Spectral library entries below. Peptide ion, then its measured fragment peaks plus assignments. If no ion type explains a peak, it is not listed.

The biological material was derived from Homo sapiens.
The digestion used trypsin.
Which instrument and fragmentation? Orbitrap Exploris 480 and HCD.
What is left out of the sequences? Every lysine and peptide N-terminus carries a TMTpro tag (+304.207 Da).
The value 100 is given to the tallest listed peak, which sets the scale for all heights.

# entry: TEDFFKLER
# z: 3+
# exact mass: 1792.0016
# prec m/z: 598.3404
#ProductMz	rel_int [%]	label
112.087	14	imm(R-NH3)
120.081	88	imm(F)
158.093	12	y1-NH3
175.119	100	y1
305.215	54	cleaved tag
406.263	13	b1
417.245	11	y3
572.346	13	y6^2
650.332	51	b3
797.399	18	b4
Confidence: 99%

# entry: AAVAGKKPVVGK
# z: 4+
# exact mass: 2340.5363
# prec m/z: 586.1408
#ProductMz	rel_int [%]	label
305.215	76	cleaved tag
348.257	13	a1
376.252	39	b1
447.289	45	b2
451.320	42	y1
508.342	70	y2
513.678	10	b7^3
546.357	36	b3
607.410	41	y3
617.395	26	b4
706.480	11	y4
803.531	100	y5
Confidence: 99%